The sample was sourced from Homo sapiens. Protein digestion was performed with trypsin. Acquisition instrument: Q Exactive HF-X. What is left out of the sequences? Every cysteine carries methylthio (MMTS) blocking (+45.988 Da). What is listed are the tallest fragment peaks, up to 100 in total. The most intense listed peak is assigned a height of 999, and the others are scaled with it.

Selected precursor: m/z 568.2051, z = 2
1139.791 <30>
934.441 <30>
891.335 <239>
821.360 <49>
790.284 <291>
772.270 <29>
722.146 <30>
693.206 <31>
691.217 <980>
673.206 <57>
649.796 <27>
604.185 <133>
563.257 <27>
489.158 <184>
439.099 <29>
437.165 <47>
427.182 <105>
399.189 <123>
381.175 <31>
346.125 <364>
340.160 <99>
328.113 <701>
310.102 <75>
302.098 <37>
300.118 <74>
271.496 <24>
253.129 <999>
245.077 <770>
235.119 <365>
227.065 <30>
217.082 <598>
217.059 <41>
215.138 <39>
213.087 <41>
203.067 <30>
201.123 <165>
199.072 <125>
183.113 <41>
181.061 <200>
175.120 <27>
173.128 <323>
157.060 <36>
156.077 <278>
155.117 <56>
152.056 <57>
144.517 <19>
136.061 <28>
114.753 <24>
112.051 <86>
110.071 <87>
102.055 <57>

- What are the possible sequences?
  1. DETVSDCSPH | confident, 99%

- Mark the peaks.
  102.055 E immonium; 110.071 H immonium; 156.077 y1; 173.128 internal TV-28; 183.113 internal TV-18; 201.123 internal TV; 203.067 internal SD; 217.082 a2; 227.065 b2-18; 235.119 y2-18; 245.077 b2; 253.129 y2; 328.113 b3-18; 340.160 y3; 346.125 b3; 427.182 b4-18; 437.165 y8-18(2+); 489.158 y4; 604.185 y5; 673.206 y6-18; 691.217 y6; 772.270 y7-18; 790.284 y7; 891.335 y8

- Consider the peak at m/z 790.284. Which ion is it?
  The peak at m/z 790.284 is assigned to y7, which represents the last 7 residues (VSDCSPH), charge 1+.

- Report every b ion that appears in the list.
  b2 and b3.

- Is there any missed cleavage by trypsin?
  No, none.